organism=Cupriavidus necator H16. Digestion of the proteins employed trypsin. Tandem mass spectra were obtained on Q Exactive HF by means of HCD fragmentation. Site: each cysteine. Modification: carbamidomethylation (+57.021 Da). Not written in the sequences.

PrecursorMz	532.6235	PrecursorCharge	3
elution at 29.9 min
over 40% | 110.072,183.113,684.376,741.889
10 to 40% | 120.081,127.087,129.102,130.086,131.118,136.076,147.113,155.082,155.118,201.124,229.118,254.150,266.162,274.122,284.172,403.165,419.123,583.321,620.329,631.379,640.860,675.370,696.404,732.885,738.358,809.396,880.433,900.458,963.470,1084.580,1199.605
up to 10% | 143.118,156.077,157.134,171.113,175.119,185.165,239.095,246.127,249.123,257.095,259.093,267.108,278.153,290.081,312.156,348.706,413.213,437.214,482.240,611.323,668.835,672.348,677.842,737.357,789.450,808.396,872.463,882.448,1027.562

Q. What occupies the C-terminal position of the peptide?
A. Lysine, K.

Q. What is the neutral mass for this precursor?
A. Multiplying (m/z − 1.00728) by 3 gives a neutral mass of 1594.849 Da.

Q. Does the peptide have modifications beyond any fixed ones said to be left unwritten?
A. No, none.

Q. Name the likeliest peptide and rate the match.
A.
1. LDSPRPYALGLEHK [0.99]

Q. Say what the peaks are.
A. 110.07 immonium H; 129.10 y1-H2O; 130.09 y1-NH3; 136.08 immonium Y; 143.12 internal LG-CO; 147.11 y1; 171.11 internal LG; 201.12 a2; 229.12 b2; 266.16 y2-H2O; 267.11 internal EH; 284.17 y2; 348.71 y6++; 413.21 y3; 437.21 internal GLEH; 583.32 y5; 640.86 y11++; 675.37 y12-H2O++; 684.38 y12++; 696.40 y6; 732.89 y13-H2O++; 741.89 y13++; 872.46 a8; 882.45 b8-H2O; 900.46 b8; 1027.56 y9

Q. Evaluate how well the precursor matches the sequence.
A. The calculated m/z is 532.6229, so the error is +1.2 ppm.

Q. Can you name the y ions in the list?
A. y1, y2, y3, y5, y6, y9, y11, y12 and y13.

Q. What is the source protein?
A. N-acetyl-gamma-glutamyl-phosphate reductase (argC1, Q0KF49), residues 167 to 180.